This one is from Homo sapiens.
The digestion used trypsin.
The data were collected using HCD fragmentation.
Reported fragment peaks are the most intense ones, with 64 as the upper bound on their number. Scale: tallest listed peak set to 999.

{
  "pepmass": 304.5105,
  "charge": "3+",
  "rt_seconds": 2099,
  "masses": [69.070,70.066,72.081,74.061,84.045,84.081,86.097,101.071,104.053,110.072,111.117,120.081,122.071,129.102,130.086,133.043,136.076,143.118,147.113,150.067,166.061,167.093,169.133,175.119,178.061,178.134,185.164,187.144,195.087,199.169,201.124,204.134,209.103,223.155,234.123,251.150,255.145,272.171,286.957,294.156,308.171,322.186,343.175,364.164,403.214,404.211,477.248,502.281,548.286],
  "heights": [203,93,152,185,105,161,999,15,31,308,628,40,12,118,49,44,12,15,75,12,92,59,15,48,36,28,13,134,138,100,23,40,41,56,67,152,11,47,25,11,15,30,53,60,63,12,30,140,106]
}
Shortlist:
  ILHALC[Carbamidomethyl]GK, firm
Elemental formula: C40H70N12O10S
Theoretical neutral mass: 910.5059 Da
Precursor error: +4.2 ppm
Backbone bonds with an ion: 6 of 7
Source protein: Bromodomain adjacent to zinc finger domain protein 1A (BAZ1A, Q9NRL2)
Location: 616-623
Species: Homo sapiens
Residues whose order the peaks leave open: none
Explained peaks: 147.11: y1 +K | 74.06: y1++ | 204.13: y2 +G | 364.16: y3 +C[Carbamidomethyl] | 477.25: y4 +L | 548.29: y5 +A | 343.18: y6++ +H | 129.10: y1-H2O | 130.09: y1-NH3 | 322.19: internal LHA | 84.08: imm. K-NH3 | 86.10: imm. L/I | 110.07: imm. H | 133.04: imm. C(cam)